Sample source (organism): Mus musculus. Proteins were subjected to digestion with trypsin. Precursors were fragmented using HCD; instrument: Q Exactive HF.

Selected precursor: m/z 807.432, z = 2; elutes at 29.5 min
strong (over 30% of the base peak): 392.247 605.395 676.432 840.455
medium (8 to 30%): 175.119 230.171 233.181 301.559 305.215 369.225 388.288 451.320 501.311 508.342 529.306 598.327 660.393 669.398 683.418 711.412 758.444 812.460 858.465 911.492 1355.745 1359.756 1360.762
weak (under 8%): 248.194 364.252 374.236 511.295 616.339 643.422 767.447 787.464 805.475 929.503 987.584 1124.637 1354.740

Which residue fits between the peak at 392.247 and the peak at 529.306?
The separation is 137.059, consistent with histidine (H) at residue mass 137.059.

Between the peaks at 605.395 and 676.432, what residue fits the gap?
The difference is 71.037, which corresponds to alanine (A), residue mass 71.037.

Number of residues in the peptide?
It has 9 residues.

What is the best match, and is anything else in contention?
- [TMTpro]-SHS[Phospho]LEAPGK[TMTpro] (near certain, 99%)

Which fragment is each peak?
intact tag: 305.215
a1+: 364.252
b1+: 392.247
y1+: 451.320
a2+: 501.311
y2+: 508.342
b2-H2O+: 511.295
b2+: 529.306
b3-H3PO4+: 598.327
y3+: 605.395
y4+: 676.432
b4-H3PO4+: 711.412
parent-H3PO4++: 758.444
y5-H2O+: 787.464
y5+: 805.475
b5-H3PO4+: 840.455
b6-H3PO4+: 911.492
y7-H3PO4+: 987.584
y8-H3PO4+: 1124.637

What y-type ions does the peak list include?
y1, y2, y3, y4 and y5.

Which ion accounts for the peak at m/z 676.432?
The identity of the m/z 676.432 peak is y4+: the last 4 residues (APGK), charge 1+.

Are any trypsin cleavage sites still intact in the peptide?
None present.

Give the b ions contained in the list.
b1 and b2.